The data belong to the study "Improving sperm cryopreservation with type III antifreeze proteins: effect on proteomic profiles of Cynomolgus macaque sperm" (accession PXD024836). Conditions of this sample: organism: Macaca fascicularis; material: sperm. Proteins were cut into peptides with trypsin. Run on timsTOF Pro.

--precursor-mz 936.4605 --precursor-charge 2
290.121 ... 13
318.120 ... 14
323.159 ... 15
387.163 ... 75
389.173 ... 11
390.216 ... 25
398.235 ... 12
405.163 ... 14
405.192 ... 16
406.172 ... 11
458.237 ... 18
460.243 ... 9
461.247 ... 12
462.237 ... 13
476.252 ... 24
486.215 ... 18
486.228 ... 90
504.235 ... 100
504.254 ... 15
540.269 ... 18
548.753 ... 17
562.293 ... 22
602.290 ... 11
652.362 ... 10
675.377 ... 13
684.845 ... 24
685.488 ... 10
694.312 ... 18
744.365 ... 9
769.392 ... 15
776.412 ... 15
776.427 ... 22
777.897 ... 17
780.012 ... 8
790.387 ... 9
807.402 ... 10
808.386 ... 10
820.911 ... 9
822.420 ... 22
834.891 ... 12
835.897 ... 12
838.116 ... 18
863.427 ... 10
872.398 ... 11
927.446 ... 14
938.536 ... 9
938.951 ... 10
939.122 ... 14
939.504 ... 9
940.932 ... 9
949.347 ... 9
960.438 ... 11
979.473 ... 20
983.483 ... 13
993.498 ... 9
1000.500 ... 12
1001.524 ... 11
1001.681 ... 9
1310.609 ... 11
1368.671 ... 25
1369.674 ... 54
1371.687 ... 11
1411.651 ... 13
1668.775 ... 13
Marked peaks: 387.163 -> b4-H2O | 390.216 -> y3 | 461.247 -> y4 | 486.228 -> b5-H2O | 504.254 -> b5 | 548.753 -> b11++ | 562.293 -> y5 | 675.377 -> y6 | 684.845 -> y13++ | 769.392 -> y15-NH3++ | 776.427 -> y7 | 777.897 -> y15++ | 834.891 -> b16++ | 863.427 -> b17++ | 872.398 -> b9 | 927.446 -> prec-H2O++ | 983.483 -> y9-NH3 | 1000.500 -> y9 | 1310.609 -> b13 | 1368.671 -> y13 | 1411.651 -> b14 | 1668.775 -> b16
First choice: PGYSVPAAEHSTITAWGK (0.99)
Chemical formula: C85H126N22O26 | Calculated monoisotopic mass: 1870.9214 Da | Error: -8.0 ppm | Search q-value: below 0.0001 | Specificity: one end was not made by the enzyme